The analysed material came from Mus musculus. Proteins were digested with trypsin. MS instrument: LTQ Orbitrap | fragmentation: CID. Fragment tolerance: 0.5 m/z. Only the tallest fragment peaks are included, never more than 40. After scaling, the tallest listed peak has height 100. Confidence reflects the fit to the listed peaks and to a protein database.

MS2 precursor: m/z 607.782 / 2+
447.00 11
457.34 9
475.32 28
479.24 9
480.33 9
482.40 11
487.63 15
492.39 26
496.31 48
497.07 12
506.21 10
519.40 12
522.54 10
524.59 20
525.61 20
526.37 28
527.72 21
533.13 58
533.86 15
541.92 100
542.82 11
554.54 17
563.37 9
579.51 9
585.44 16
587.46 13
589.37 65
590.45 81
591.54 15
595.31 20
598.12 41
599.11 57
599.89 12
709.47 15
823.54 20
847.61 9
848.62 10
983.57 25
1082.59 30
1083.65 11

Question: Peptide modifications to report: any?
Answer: Yes. Present: carbamidomethylation on C9.

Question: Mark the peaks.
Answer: 482.40 = b5; 506.21 = y4; 541.92 = b10++; 595.31 = b6; 599.11 = precursor-H2O++; 709.47 = b7; 823.54 = b8; 983.57 = b9; 1082.59 = b10; 1083.65 = b10 M+1

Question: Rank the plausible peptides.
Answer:
- AVSHSLNNC(cam)VN (prob. 0.99)

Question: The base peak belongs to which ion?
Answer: The ion b10++ accounts for m/z 541.92: the first 10 residues (AVSHSLNNCV), charge 2+.

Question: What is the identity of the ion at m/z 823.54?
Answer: The ion b8 gives the peak at m/z 823.54; it corresponds to the first 8 residues (AVSHSLNN), charge 1+.

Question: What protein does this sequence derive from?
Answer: Talin-2 (Tln2, Q71LX4), residues 1194 to 1204.